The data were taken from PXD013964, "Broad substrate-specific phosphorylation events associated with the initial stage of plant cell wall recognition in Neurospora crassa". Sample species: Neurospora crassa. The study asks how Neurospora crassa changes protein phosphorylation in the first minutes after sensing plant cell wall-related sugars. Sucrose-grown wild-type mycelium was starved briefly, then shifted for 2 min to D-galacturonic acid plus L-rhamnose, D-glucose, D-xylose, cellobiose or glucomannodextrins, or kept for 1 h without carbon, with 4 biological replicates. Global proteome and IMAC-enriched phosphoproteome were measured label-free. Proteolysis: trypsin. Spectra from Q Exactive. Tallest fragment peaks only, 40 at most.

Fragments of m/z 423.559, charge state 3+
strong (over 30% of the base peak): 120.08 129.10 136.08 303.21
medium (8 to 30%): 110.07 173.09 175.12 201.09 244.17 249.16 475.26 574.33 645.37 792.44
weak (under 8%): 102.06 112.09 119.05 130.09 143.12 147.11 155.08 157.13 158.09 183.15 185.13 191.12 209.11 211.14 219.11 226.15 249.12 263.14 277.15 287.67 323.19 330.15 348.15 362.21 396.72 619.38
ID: YLAEFAVGDKR, probability 99%
Formula: C58H89N15O17
Bonds covered: 7 of 10
Protein: 14-3-3 family protein 7 (nfh-2, Q7RVK6)
Taxon: Neurospora crassa
Observed mass: 1267.655 Da
Residues whose order the peaks leave open: Y1-L2, A3-E4, G8-D9
Fragment annotation:
  175.12 y1+
  303.21 y2+
  475.26 y4+
  574.33 y5+
  287.67 y5++
  645.37 y6+
  323.19 y6++
  792.44 y7+
  396.72 y7++
  277.15 b2+
  158.09 y1-NH3+
  249.16 a2+
  157.13 LA-CO internal
  173.09 AE-CO internal
  185.13 LA internal
  191.12 FA-CO internal
  201.09 AE internal
  219.11 FA internal
  330.15 AEF-H2O internal
  348.15 AEF internal
  102.06 Imm-E
  112.09 Imm-R-NH3
  120.08 Imm-F
  136.08 Imm-Y